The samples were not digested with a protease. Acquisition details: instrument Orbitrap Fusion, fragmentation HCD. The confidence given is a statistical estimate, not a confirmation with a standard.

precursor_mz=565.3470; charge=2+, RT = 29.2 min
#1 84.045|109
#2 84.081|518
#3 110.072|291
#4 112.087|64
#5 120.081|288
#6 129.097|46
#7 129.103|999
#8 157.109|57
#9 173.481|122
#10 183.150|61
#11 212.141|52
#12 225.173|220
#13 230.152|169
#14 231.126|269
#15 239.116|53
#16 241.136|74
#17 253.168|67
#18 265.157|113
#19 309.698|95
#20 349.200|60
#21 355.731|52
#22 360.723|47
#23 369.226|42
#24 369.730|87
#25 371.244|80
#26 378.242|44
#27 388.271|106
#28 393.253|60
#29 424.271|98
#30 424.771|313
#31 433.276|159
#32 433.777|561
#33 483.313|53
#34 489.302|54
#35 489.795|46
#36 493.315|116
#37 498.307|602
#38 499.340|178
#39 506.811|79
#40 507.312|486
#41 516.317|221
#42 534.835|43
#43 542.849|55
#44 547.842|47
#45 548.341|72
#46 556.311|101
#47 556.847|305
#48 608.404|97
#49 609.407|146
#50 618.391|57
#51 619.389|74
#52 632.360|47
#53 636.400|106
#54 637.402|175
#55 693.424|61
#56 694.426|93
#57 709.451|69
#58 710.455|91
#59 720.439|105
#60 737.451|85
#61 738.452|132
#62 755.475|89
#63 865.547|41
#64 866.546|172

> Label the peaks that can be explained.
| m/z | ion |
|---|---|
| 84.08 | Imm-K-NH3 |
| 110.07 | Imm-H |
| 112.09 | Imm-R-NH3 |
| 120.08 | Imm-F |
| 253.17 | b2-NH3 |
| 265.16 | y2 |
| 309.70 | b5-H2O^2 |
| 369.23 | b6^2 |
| 371.24 | b3 |
| 393.25 | y3 |
| 424.27 | b7-H2O^2 |
| 433.28 | b7^2 |
| 499.34 | b4 |
| 506.81 | b8^2 |
| 608.40 | a5 |
| 618.39 | b5-H2O |
| 636.40 | b5 |
| 709.45 | a6 |
| 737.45 | b6 |
| 865.55 | b7 |

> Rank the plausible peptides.
1. RLTKHTKFV | secure, 99%

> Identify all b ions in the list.
b3, b4, b5, b6, b7 and b8.